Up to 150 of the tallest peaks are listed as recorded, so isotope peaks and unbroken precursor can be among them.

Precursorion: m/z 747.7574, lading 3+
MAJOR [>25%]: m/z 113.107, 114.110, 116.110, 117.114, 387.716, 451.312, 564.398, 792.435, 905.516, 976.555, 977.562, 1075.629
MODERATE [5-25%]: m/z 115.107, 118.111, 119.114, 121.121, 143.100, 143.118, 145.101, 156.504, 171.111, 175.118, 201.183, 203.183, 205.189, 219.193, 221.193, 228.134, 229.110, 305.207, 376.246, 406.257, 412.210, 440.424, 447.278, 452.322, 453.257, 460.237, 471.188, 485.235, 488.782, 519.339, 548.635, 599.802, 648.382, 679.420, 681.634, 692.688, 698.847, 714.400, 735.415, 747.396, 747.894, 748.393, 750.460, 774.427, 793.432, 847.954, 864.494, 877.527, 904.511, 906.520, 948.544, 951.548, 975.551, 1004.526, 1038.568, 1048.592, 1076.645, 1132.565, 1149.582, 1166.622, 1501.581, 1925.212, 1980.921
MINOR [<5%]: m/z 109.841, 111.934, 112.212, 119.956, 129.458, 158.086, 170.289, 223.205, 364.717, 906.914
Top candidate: (+304.21)-TLESGLAVQSSNADLK(+304.21)
How sure: 0.99
Mods: an iTRAQ 8-plex tag on the N-terminus and an iTRAQ 8-plex tag on K16 | Chemical formula: C82[13C]14H165N25[15N]2O33 | Share of listed intensity explained: 66% | Bonds covered: 14 of 15 | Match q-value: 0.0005
Interpreted peaks:
mz,ion
113.107,reporter
114.110,reporter
115.107,reporter
116.110,reporter
117.114,reporter
118.111,reporter
119.114,reporter
121.121,reporter
143.118,internal GL-28
171.111,internal GL
228.134,internal VQ
406.257,b1
451.312,y1
519.339,b2
564.398,y2
648.382,b3
679.420,y3
735.415,b4
750.460,y4
774.427,b5-18
792.435,b5
793.432,b5 isotope
864.494,y5
877.527,a6
905.516,b6
906.520,b6 isotope
976.555,b7
977.562,b7 isotope
1038.568,y7
1075.629,b8
1149.582,y8-17
1166.622,y8

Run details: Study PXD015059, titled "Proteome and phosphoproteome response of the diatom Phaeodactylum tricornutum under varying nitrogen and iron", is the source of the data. Taxonomy: Phaeodactylum tricornutum. Conditions of this sample: material: cells. Proteolytic enzyme: trypsin. MS instrument: LTQ Orbitrap Velos.